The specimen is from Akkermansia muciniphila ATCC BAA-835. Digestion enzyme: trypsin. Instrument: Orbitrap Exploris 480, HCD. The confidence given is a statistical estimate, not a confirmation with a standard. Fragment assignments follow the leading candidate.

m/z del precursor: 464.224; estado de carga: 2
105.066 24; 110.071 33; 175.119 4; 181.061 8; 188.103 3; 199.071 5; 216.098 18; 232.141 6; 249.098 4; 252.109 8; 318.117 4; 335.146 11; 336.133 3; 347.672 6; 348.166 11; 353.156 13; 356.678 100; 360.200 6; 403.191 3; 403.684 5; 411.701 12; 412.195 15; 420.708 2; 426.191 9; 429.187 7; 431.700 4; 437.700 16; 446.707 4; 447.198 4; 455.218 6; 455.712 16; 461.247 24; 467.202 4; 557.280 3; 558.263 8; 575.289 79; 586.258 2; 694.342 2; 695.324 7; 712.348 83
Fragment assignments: 356.678 (y6++) | 712.348 (y6) | 575.289 (y5) | 110.071 (imm(H)) | 461.247 (y4) | 216.098 (b2) | 455.712 (parent-NH3++) | 412.195 (y7-NH3++) | 353.156 (b3) | 411.701 (y7-H2O++) | 335.146 (b3-H2O) | 348.166 (y6-NH3++) | 558.263 (y5-NH3) | 252.109 (internal HN) | 695.324 (y6-NH3) | 232.141 (y2) | 360.200 (y3) | 347.672 (y6-H2O++) | 455.218 (parent-H2O++) | 199.071 (b2-NH3) | 467.202 (b4) | 175.119 (y1) | 557.280 (y5-H2O) | 188.103 (a2) | 336.133 (b3-NH3) | 420.708 (y7++) | 694.342 (y6-H2O)
Best match: SQHNTQGR
How sure: 0.99
Modified residues: none | Intensity explained: 84% | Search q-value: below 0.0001 | Source protein: RNP-1 like RNA-binding protein (Amuc_0967, B2UQR4) | Protein's organism: Akkermansia muciniphila | Neutral mass: 926.433 Da | Residues whose order the peaks leave open: none